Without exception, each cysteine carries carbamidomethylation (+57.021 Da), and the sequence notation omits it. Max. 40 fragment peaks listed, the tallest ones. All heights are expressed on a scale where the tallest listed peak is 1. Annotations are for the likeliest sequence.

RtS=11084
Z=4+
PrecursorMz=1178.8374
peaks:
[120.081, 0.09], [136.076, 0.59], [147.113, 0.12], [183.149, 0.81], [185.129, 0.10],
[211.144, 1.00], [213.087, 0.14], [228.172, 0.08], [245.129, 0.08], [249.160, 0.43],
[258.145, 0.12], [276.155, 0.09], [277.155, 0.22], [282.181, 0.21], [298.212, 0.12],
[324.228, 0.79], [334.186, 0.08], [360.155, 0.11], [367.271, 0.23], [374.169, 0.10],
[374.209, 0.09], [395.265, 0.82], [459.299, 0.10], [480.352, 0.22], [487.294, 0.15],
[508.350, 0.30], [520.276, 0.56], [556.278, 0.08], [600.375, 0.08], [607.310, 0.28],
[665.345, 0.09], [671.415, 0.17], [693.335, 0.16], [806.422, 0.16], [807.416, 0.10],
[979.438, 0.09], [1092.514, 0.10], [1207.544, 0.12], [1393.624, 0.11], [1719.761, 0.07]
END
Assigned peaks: imm(F) (120.081); imm(Y) (136.076); y1 (147.113); a2 (249.160); y2-H2O (258.145); y2 (276.155); b2 (277.155); int(ALP) (282.181); int(LLA) (298.212); int(LPL) (324.228); int(PVH) (334.186); int(PDF) (360.155); int(PFE) (374.169); b3 (374.209); int(PLLA) (395.265); a4 (459.299); b4 (487.294); int(PLLAL) (508.350); y4 (520.276); int(PDFPV) (556.278); b5 (600.375); y5 (607.310); b6 (671.415); int(PDFPVH) (693.335); y8 (979.438); y9 (1092.514); y10 (1207.544); y11 (1393.624)
Peptide: YLPLLALPDFPVHISLNEQLINSFMQSTHWDLNEESPFEK, probability 0.90
PTMs: none; Chemical formula: C218H323N51O64S; Error: -2.2 ppm; Bonds covered: 13 of 39; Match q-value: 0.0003; Protein match: Exported amino acid deaminase (PMI2149, B4F1F9); Location: 332-371; Order not shown by the fragments: Y1-L2, L7-H29, N33-E35, P37-F38

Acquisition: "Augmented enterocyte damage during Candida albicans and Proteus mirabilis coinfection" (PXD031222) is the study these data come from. Species in the dataset: Candida albicans and Proteus mirabilis HI4320. Experimental condition: strain: HI4320; medium: KBM cell culture medium; treatment: none (unconditioned medium); time: 5 h. The proteins were cleaved with trypsin. Acquisition instrument: Q Exactive HF.